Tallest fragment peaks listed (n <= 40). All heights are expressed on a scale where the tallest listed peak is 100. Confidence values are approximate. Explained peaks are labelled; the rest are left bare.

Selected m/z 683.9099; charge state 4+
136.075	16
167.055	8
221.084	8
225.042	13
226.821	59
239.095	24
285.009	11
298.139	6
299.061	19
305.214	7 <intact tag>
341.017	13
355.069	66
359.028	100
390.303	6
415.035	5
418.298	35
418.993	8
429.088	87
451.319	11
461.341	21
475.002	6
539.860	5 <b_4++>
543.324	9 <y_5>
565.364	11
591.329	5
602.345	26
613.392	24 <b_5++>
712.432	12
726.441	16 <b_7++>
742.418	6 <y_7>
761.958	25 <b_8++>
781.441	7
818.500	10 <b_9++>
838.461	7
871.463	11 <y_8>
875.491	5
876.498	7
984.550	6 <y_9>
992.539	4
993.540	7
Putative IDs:
- (+304.21)-K(+304.21)LEVFPEALLIEAQPLTGR	secure
Chemical formula: C114[13C]14H212N26[15N]4O34
Calculated monoisotopic mass: 2731.6133 Da
Cleavages seen: 9 of 18
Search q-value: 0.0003
Order not fixed by the main ion series: K1-V4, P6-E7, A13-Q14, P15-R19
Probably mixed in: (+304.21)-YVDVGATYYFNK(+304.21), charge 3, m/z 683.37; its peaks: y_1 451.319, y_2 565.364, y_3 712.432, b_4 781.441, b_5 838.461, y_4 875.491

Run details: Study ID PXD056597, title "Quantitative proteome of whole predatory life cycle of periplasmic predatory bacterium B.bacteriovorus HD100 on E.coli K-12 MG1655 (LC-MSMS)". This one is from Bdellovibrio bacteriovorus HD100. Sample conditions: strain: HD100 and K-12 MG1655; material: cell pellet; genotype: wild type; medium: Ca/HEPES buffer. The protein sample was treated with trypsin for digestion. Data were collected on Orbitrap Fusion Lumos.